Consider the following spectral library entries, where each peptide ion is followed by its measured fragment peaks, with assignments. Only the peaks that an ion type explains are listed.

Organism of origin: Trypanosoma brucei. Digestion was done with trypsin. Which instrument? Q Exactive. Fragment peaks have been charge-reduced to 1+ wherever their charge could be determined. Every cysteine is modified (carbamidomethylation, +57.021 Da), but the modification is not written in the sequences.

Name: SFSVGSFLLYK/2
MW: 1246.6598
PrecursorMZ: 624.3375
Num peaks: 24
120.081 34 imm(F)
129.103 10 y1-H2O
130.087 5 y1-NH3
136.076 19 imm(Y)
147.113 9 y1
159.113 15 internal SV-CO
187.108 5 internal SV
207.113 100 a2
233.165 4 internal FL-CO
235.108 27 b2
261.158 3 internal FL
292.130 3 internal GSF
304.130 24 b3-H2O
310.177 14 y2
322.140 10 b3
403.196 3 b4-H2O
405.214 7 internal GSFL
423.262 10 y3
536.348 4 y4
683.414 3 y5
770.446 7 y6
827.469 53 y7
926.537 14 y8
1013.569 45 y9
Posterior probability: 0.99